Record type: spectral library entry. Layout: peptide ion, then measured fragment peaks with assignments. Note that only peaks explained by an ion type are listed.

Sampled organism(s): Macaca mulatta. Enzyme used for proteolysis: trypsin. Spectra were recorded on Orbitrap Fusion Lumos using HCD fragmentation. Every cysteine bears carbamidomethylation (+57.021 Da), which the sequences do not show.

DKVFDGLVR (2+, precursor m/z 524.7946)
<peaks>
m/z 120.081 intensité 7 "imm. F"
m/z 175.119 intensité 7 "y1"
m/z 226.119 intensité 35 "b2-18"
m/z 227.102 intensité 2 "b2-17"
m/z 244.130 intensité 28 "b2"
m/z 274.188 intensité 2 "y2"
m/z 315.205 intensité 6 "a3"
m/z 325.187 intensité 14 "b3-18"
m/z 326.173 intensité 5 "b3-17"
m/z 343.198 intensité 23 "b3"
m/z 444.294 intensité 28 "y4"
m/z 458.771 intensité 2 "y8-17(2+)"
m/z 467.283 intensité 8 "y8(2+)"
m/z 515.784 intensité 7 "precursor-18(2+)"
m/z 559.321 intensité 18 "y5"
m/z 605.298 intensité 4 "b5"
m/z 706.390 intensité 100 "y6"
m/z 805.458 intensité 81 "y7"
</peaks>
How sure: 99%

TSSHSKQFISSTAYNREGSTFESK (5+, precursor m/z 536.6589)
<peaks>
m/z 161.092 intensité 6 "a2"
m/z 189.087 intensité 6 "b2"
m/z 216.135 intensité 10 "y2-18"
m/z 234.145 intensité 43 "y2"
m/z 345.178 intensité 17 "y3-18"
m/z 363.189 intensité 14 "y3"
m/z 452.221 intensité 10 "b8(2+)"
m/z 508.761 intensité 9 "b9(2+)"
m/z 510.257 intensité 21 "y4"
m/z 577.777 intensité 47 "y10(2+)"
m/z 611.298 intensité 11 "y5"
m/z 628.308 intensité 9 "b6"
m/z 637.316 intensité 13 "b12-18(2+)"
m/z 650.304 intensité 11 "y11-18(2+)"
m/z 659.308 intensité 100 "y11(2+)"
m/z 694.827 intensité 45 "y12(2+)"
m/z 736.338 intensité 8 "y13-18(2+)"
m/z 745.350 intensité 23 "y13(2+)"
m/z 832.390 intensité 9 "y15(2+)"
m/z 903.431 intensité 6 "b8"
</peaks>
How sure: 99%

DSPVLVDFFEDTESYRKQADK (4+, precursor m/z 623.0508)
<peaks>
m/z 169.134 intensité 30 "internal PV-28"
m/z 175.071 intensité 39 "a2"
m/z 185.165 intensité 16 "internal VL-28"
m/z 189.087 intensité 9 "internal DT-28"
m/z 197.129 intensité 22 "internal PV"
m/z 203.067 intensité 21 "b2"
m/z 213.160 intensité 11 "internal VL"
m/z 217.082 intensité 9 "internal DT"
m/z 235.107 intensité 11 "internal DF-28"
m/z 263.104 intensité 6 "internal DF"
m/z 277.119 intensité 8 "internal FE"
m/z 282.109 intensité 19 "b3-18"
m/z 300.120 intensité 7 "b3"
m/z 310.213 intensité 24 "internal PVL"
m/z 328.186 intensité 6 "internal LVD"
m/z 333.176 intensité 7 "y3"
m/z 381.179 intensité 8 "b4-18"
m/z 399.189 intensité 16 "b4"
m/z 409.285 intensité 8 "internal PVLV"
m/z 498.267 intensité 8 "y8(2+)"
m/z 512.275 intensité 17 "b5"
m/z 524.309 intensité 34 "internal PVLVD"
m/z 562.784 intensité 8 "y9(2+)"
m/z 611.338 intensité 10 "b6"
m/z 613.315 intensité 29 "y10(2+)"
m/z 661.822 intensité 9 "y11-18(2+)"
m/z 662.309 intensité 16 "y11-17(2+)"
m/z 670.828 intensité 69 "y11(2+)"
m/z 726.347 intensité 38 "y12-18(2+)"
m/z 735.349 intensité 100 "y12(2+)"
m/z 763.056 intensité 7 "y19(3+)"
m/z 808.883 intensité 51 "y13(2+)"
m/z 882.414 intensité 26 "y14(2+)"
m/z 939.931 intensité 44 "y15(2+)"
m/z 980.472 intensité 6 "y16-18(2+)"
m/z 989.462 intensité 21 "y16(2+)"
m/z 995.526 intensité 7 "y8"
m/z 1046.005 intensité 32 "y17(2+)"
m/z 1095.545 intensité 7 "y18(2+)"
m/z 1225.614 intensité 7 "y10"
</peaks>
How sure: 99%